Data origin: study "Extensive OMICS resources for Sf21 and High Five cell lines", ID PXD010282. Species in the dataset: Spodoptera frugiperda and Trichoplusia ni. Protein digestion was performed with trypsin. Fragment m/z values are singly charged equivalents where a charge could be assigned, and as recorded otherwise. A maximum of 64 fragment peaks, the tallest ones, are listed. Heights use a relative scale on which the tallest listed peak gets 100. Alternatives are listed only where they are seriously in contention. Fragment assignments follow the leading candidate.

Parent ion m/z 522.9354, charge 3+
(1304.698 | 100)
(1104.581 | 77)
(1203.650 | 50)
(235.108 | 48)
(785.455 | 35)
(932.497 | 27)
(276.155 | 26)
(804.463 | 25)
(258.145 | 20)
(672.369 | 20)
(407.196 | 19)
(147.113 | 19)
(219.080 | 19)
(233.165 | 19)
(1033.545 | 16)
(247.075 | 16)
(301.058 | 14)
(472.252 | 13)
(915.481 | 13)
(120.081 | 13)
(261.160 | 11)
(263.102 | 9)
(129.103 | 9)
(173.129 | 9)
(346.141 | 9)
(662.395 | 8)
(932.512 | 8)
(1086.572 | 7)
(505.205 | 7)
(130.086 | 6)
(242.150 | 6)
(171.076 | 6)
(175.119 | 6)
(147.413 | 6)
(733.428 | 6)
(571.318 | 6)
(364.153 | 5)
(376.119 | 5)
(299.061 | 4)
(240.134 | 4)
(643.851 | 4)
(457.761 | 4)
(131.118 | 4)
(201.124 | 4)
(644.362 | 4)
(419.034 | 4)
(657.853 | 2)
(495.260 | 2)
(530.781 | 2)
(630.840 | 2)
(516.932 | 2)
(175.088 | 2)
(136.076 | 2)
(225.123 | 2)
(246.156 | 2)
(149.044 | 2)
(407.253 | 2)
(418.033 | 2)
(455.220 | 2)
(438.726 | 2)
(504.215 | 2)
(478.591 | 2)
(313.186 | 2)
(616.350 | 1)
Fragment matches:
y1 +R: 175.119
y7: 932.497
y8 +T: 1033.545
y9 +A: 1104.581
y10 +V: 1203.650
y11 +T: 1304.698
b2 +DF: 263.102
b3 +T: 364.153
y9-H2O: 1086.572
y11-H2O^2: 643.851
b3-H2O: 346.141
a2: 235.108
precursor-H2O^3: 516.932
internal TV-CO: 173.129
internal TV: 201.124
imm F: 120.081
Best candidate: DFTVATPEEFVRR, near certain, 99%
PTMs: none | Molecular formula: C70H107N19O22 | Theoretical neutral mass: 1565.7838 Da | Error: +0.4 ppm | Intensity explained: 49% | Bond coverage: 6 of 12 | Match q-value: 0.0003